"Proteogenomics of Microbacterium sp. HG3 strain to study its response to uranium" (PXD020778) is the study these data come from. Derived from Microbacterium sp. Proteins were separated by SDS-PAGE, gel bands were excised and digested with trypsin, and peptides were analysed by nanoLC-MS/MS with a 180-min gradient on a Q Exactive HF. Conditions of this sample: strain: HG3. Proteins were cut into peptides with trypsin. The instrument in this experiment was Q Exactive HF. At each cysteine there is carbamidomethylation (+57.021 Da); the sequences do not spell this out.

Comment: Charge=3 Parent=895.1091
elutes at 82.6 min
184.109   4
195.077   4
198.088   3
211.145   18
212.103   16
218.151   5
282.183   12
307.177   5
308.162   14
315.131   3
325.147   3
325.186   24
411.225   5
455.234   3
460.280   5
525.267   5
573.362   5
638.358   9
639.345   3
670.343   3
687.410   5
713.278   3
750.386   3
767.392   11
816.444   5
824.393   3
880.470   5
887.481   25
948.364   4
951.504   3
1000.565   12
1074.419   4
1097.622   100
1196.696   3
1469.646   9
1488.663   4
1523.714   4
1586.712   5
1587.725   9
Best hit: NPIFQSHM(+15.99)WDGSAVPLAENIEIAK (high, 99%)
Mods: oxidation on M8; Elemental formula: C120H183N31O37S; Calculated mass: 2682.3112 Da; Error: -2.1 ppm; Intensity explained: 83%; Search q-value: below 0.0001
Fragment matches: [(218.151, "y2"), (460.280, "y4"), (573.362, "y5"), (687.410, "y6"), (816.444, "y7"), (887.481, "y8"), (1000.565, "y9"), (1097.622, "y10"), (1196.696, "y11"), (212.103, "b2"), (325.186, "b3"), (824.393, "b7"), (1586.712, "b14"), (195.077, "b2-NH3"), (307.177, "b3-H2O"), (308.162, "b3-NH3"), (455.234, "b4-NH3"), (1469.646, "b13-H2O"), (184.109, "a2"), (211.145, "int. PI"), (282.183, "int. PLA"), (315.131, "int. AEN"), (411.225, "int. PLAE"), (525.267, "int. PLAEN"), (1587.725, "b14 M+1")]